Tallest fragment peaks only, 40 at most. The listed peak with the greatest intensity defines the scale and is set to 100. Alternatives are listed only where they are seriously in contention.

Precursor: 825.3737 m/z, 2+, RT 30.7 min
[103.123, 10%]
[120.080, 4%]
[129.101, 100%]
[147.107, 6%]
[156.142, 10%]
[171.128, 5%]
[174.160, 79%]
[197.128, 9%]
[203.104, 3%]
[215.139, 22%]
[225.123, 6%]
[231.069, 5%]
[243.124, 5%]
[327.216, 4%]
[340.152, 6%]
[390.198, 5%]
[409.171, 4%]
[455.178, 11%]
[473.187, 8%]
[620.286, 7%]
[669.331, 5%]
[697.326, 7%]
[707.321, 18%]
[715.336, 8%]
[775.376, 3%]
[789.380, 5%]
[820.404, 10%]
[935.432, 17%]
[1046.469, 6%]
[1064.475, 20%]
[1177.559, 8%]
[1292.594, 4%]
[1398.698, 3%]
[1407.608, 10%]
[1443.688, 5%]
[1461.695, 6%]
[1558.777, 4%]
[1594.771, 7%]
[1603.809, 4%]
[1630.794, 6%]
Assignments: 129.101: y1-H2O; 215.139: a2; 225.123: b2-H2O; 340.152: b3-H2O; 390.198: y3; 455.178: b4-H2O; 473.187: b4; 620.286: y5; 707.321: y6; 820.404: y7; 935.432: y8; 1046.469: y9-H2O; 1064.475: y9; 1177.559: y10; 1292.594: y11; 1407.608: y12
Match: EIDDLEDLSTENEK (prob. 99%)
Modified residues: none
Monoisotopic mass: 1648.7316 Da
Precursor mass error: +0.8 ppm
Matched intensity: 55%
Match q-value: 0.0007

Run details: Digest: trypsin.